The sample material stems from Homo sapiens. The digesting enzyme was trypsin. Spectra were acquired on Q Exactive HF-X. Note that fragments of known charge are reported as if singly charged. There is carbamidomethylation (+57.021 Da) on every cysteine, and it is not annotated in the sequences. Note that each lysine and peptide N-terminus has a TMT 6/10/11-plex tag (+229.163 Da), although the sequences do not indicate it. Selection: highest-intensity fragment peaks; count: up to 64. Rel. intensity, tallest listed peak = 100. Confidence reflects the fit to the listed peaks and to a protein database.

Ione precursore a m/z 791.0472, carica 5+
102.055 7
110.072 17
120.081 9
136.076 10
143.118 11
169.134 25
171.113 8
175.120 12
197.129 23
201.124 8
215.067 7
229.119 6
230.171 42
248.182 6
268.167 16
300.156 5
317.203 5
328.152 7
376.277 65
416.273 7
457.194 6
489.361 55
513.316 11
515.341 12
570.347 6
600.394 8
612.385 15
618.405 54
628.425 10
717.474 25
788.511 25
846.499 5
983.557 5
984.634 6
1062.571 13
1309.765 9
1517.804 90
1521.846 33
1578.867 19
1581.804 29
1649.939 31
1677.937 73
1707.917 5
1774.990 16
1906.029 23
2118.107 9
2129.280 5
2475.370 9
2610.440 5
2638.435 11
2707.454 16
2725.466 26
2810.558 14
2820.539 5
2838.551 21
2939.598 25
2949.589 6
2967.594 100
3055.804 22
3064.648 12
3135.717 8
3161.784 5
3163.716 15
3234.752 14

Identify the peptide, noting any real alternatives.
1) SVVLMSHLGRPDGVPMPDKYSLEPVAVELK, almost certain

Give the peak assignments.
  376.277 y1
  489.361 y2
  618.405 y3
  717.474 y4
  788.511 y5
  984.634 y7
  317.203 b1
  416.273 b2
  515.341 b3
  628.425 b4
  846.499 b6
  983.557 b7
  1309.765 b10
  1521.846 b12
  1578.867 b13
  1677.937 b14
  1774.990 b15
  1906.029 b16
  2118.107 b18
  2475.370 b19
  2638.435 b20
  2725.466 b21
  2838.551 b22
  2967.594 b23
  3064.648 b24
  3163.716 b25
  3234.752 b26
  600.394 y3-H2O
  2707.454 b21-H2O
  2820.539 b22-H2O
  2949.589 b23-H2O
  1649.939 a14
  2610.440 a20
  2810.558 a22
  2939.598 a23
  3135.717 a25
  143.118 internal LG-CO
  169.134 internal VP-CO
  171.113 internal LG
  197.129 internal VP
  201.124 internal SL
  229.119 internal VE
  268.167 internal PVA
  300.156 internal AVE
  570.347 internal PDK
  102.055 imm. E
  110.072 imm. H
  136.076 imm. Y
  230.171 cleaved tag

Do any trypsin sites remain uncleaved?
The peptide has 1, after K19.

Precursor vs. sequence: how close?
Against the calculated m/z of 791.0469, the error is +0.4 ppm.